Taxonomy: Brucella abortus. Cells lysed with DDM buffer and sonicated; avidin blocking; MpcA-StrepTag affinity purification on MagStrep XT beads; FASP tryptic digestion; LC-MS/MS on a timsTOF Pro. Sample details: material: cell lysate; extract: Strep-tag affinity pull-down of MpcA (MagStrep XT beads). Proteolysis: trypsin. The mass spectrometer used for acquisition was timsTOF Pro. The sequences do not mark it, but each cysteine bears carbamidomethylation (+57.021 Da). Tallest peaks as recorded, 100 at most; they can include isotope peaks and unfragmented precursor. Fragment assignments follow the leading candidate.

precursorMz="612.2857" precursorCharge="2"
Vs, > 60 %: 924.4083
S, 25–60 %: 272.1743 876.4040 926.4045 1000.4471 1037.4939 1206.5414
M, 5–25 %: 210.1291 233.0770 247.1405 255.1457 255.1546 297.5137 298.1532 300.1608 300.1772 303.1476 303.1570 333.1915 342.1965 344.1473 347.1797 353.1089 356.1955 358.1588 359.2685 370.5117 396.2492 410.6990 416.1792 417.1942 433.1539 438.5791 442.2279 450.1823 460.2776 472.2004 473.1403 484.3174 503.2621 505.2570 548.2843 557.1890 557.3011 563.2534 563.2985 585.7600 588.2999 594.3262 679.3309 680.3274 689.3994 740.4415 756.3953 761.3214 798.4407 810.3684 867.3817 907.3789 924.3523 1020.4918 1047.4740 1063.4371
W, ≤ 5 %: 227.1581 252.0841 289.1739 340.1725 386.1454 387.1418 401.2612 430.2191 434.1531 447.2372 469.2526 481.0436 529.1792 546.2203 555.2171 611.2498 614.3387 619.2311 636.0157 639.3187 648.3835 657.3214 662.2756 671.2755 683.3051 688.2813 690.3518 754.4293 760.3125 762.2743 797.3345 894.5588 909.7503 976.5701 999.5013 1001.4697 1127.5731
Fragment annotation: 272.17 -> a2+, 333.19 -> y2+, 447.24 -> y3+, 548.28 -> y4+, 679.33 -> y5+, 810.37 -> y6+, 867.38 -> y7+, 907.38 -> y8-NH3+, 924.41 -> y8+, 1037.49 -> y9+
Plausible peptides:
- WLGGMMTNWK: 99%
Chemical formula: C56H82N14O13S2; Error: -4.8 ppm; Organism: Brucella abortus; Stretches of unproven order: W9-K10